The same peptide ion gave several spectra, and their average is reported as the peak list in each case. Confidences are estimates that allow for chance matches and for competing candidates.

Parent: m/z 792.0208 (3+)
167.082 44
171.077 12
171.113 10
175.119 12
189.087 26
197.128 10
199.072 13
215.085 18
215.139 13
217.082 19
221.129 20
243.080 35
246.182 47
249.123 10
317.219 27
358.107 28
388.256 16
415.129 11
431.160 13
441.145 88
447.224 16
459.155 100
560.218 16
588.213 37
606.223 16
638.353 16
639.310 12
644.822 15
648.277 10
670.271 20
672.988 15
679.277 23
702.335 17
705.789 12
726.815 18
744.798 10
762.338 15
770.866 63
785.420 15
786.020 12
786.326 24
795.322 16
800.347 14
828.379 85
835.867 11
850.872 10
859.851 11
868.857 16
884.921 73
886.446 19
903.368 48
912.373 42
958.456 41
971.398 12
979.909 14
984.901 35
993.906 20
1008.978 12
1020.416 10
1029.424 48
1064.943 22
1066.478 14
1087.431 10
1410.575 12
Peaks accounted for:
y2 +VK	246.182
y3 +A	317.219
y4 +A	388.256
y6 +SY	638.353
y7 +F	785.420
y11^2+	644.822
y12^2+ +D	702.335
y13^2+ +H	770.866
y14^2+ +D	828.379
y15^2+ +I	884.921
y16^2+ +F	958.456
y17^2+ +T	1008.978
y17^3+	672.988
b2 +Q[Gln->pyro-Glu]M	243.080
b3 +D	358.107
b4 +T	459.155
b5 +F	606.223
b8 +IDH	971.398
b11^2+ +DRD	679.277
b12^2+ +M	744.798
b13^2+ +T	795.322
b14^2+ +F	868.857
b15^2+ +S	912.373
b16^2+ +Y	993.906
b17^2+ +A	1029.424
b18^2+ +A	1064.943
b4-H2O	441.145
b5-H2O	588.213
b11-H2O^2+	670.271
b14-H2O^2+	859.851
b15-H2O^2+	903.368
b16-H2O^2+	984.901
b17-H2O^2+	1020.416
a2	215.085
a4	431.160
precursor-H2O^3+	786.020
int(AV)	171.113
int(DT-CO)	189.087
int(DT-H2O)	199.072
int(DT)	217.082
int(TF-CO)	221.129
int(TF)	249.123
Call: Q[Gln->pyro-Glu]MDTFIDHDRDMTFSYAAVK [0.99]
Bond coverage: 16 of 19
Species: Escherichia coli
Stretches of unproven order: Q1-M2, R10-D11, V19-K20

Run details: The material is from Escherichia coli. Ions fragmented via HCD.